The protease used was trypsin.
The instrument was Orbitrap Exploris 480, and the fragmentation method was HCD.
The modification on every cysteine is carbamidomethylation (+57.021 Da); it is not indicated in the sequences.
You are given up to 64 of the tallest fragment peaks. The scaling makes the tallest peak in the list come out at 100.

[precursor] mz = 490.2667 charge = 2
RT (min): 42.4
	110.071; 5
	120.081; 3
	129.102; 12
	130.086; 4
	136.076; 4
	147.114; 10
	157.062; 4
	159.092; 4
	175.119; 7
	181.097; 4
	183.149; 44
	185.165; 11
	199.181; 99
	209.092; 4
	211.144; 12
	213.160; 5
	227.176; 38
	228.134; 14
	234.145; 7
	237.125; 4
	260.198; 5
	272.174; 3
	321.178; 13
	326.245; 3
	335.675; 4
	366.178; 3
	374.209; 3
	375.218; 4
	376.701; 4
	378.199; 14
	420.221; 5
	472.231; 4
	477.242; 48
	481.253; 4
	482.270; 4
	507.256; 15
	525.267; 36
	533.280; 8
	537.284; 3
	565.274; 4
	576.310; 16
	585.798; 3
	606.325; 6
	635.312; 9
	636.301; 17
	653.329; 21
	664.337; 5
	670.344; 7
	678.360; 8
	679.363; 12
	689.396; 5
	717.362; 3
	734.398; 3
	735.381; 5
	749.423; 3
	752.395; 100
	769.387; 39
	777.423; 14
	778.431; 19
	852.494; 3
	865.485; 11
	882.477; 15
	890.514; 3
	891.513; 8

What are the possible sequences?
  PIYVWSSK (prob. 99%)

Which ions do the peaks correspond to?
[(183.149, "a2"), (769.387, "y6"), (507.256, "y4"), (882.477, "y7"), (321.178, "y3"), (211.144, "b2"), (129.102, "y1-H2O"), (147.114, "y1"), (234.145, "y2"), (606.325, "y5"), (130.086, "y1-NH3"), (481.253, "precursor-H2O^2"), (159.092, "imm(W)"), (136.076, "imm(Y)"), (374.209, "b3")]

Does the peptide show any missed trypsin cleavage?
None.

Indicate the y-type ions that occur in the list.
y1, y2, y3, y4, y5, y6 and y7.

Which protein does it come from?
Endoplasmin (Hsp90b1, P08113), residues 278 to 285.

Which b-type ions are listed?
b2 and b3.